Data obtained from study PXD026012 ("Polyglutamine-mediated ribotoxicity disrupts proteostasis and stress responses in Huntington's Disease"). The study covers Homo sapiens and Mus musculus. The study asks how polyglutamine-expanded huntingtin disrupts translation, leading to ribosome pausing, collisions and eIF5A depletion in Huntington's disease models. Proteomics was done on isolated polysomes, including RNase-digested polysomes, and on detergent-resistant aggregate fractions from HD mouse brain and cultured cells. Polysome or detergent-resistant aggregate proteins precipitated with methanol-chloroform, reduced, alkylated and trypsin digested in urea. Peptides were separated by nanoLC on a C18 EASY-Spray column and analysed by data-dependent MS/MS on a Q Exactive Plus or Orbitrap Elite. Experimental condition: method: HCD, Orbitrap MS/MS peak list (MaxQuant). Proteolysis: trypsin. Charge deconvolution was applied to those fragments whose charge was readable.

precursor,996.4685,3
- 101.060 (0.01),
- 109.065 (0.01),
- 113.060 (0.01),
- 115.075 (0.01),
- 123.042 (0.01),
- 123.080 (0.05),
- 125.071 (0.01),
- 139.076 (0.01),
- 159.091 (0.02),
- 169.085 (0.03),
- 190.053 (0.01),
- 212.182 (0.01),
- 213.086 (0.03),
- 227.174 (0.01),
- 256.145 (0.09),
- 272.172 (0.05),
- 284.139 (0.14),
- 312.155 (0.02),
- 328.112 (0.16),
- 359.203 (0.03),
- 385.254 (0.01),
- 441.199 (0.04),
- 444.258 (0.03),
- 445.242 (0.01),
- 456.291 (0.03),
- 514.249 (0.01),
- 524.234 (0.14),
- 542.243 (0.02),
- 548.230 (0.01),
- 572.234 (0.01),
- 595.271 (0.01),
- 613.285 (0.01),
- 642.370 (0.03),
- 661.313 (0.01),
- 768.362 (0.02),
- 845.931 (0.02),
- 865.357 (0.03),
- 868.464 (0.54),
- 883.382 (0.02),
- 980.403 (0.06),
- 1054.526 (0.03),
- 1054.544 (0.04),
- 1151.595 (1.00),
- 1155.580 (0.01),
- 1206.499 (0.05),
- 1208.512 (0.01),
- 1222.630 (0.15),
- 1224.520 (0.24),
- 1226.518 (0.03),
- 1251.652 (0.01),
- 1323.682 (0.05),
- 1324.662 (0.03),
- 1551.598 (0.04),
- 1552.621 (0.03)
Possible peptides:
1. LLDDGFGM[Oxidation]DPFPDDLTAPWPEWALPR 99%
Modifications: oxidation on M8; Formula: C139H195N31O41S; Calculated monoisotopic mass: 2986.3847 Da; Share of listed intensity explained: 80%; From protein: Heat shock protein beta-8 (Hspb8, Q9JK92); Taxon: Mus musculus; Residues the ladder does not order: D3-G5, G7-D9, P10-F11, P12-L15, P20-E21, P25-R26
Assignments: 159.091 is Imm-W | 213.086 is internal-DP | 227.174 is b2 | 256.145 is internal-PW-CO | 272.172 is y2 | 284.139 is internal-PW | 328.112 is internal-PDD | 385.254 is y3 | 441.199 is internal-PDDL | 456.291 is y4 | 514.249 is b5 | 542.243 is internal-PDDLT | 572.234 is internal-PFPDD | 613.285 is internal-PDDLTA | 642.370 is y5 | 661.313 is b6 | 868.464 is y7 | 980.403 is b9 | 1054.544 is y8 | 1151.595 is y9 | 1206.499 is b11-H2O | 1222.630 is y10 | 1224.520 is b11 | 1323.682 is y11